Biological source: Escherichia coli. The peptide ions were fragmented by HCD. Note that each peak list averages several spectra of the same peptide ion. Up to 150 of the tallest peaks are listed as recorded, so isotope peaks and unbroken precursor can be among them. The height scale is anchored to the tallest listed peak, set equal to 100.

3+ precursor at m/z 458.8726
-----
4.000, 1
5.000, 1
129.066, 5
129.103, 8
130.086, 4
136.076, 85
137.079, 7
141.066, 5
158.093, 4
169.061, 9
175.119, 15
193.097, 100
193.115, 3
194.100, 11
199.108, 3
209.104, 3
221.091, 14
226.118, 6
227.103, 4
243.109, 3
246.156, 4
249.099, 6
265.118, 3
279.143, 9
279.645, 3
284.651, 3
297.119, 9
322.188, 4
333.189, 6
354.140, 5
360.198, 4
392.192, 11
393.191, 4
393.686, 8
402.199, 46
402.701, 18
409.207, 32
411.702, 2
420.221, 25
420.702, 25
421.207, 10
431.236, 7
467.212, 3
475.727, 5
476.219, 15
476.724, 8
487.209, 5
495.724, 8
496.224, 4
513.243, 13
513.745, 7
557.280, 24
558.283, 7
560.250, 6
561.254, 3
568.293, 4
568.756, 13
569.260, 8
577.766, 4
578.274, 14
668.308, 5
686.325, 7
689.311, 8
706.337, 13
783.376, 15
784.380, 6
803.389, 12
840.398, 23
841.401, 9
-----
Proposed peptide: GYEGQGPEHSSAR (secure)
Elemental formula: C56H83N19O22
Matched intensity: 65%
Protein match: 2-oxoglutarate dehydrogenase E1 component (sucA, P0AFG3)
Ion assignments: 193.097: a2+; 136.076: imm Y; 420.702: y8++; 420.221: y4+; 557.280: y5+; 840.398: y8+; 175.119: y1+; 476.219: y9-NH3++; 783.376: y7+; 221.091: b2+; 513.243: y10++; 568.756: y11-H2O++; 392.192: y7++; 194.100: a2+ iso1; 421.207: y8++ iso1; 841.401: y8+ iso1; 279.143: y5++; 476.724: y9-NH3++ iso1; 569.260: y11-H2O++ iso1; 686.325: y6+; 513.745: y10++ iso1; 558.283: y5+ iso1; 137.079: imm Y iso1; 784.380: y7+ iso1; 333.189: y3+; 475.727: y9-H2O++; 668.308: y6-H2O+; 354.140: internal EHS; 227.103: internal PE; 577.766: y11++; 246.156: y2+; 158.093: y1-NH3+; 243.109: internal GQG; 199.108: internal PE-CO; 279.645: y5++ iso1